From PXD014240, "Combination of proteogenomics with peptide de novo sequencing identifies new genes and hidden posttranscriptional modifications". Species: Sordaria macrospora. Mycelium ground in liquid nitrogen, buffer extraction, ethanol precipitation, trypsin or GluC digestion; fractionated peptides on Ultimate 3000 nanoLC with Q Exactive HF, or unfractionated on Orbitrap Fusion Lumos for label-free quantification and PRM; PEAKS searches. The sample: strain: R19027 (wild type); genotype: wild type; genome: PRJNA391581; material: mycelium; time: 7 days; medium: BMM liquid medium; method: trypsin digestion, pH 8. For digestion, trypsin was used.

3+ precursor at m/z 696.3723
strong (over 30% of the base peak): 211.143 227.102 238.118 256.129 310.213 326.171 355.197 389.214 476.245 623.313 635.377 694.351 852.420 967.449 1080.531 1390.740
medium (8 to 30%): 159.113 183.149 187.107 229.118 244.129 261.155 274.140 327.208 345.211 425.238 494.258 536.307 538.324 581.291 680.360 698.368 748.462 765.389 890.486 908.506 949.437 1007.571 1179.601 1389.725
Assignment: VSSVPEVPLVIDSAAFSGANK - 99%
Chemical formula: C93H151N23O31
Mass error: +0.2 ppm
Bonds covered: 13 of 20
Taxon: Sordaria macrospora
Measured neutral mass: 2086.095 Da
Annotated peaks:
967.449,y10
694.351,y7
623.313,y6
256.129,b3-H2O
227.102,int PE
326.171,int VPE
1080.531,y11
852.420,y9
476.245,y5
355.197,b4-H2O
310.213,int VPL
211.143,int PL
635.377,int PEVPLV
389.214,y4
680.360,b7-H2O
765.389,y8
908.506,b9
1179.601,y12
1389.725,y14
538.324,int PLVID
261.155,y2
159.113,a2
187.107,b2
536.307,int PEVPL
183.149,int PL-CO
581.291,b6-H2O
1007.571,b10
949.437,y10-H2O
274.140,b3
698.368,b7
229.118,int EV
244.129,y2-NH3
425.238,int VPEV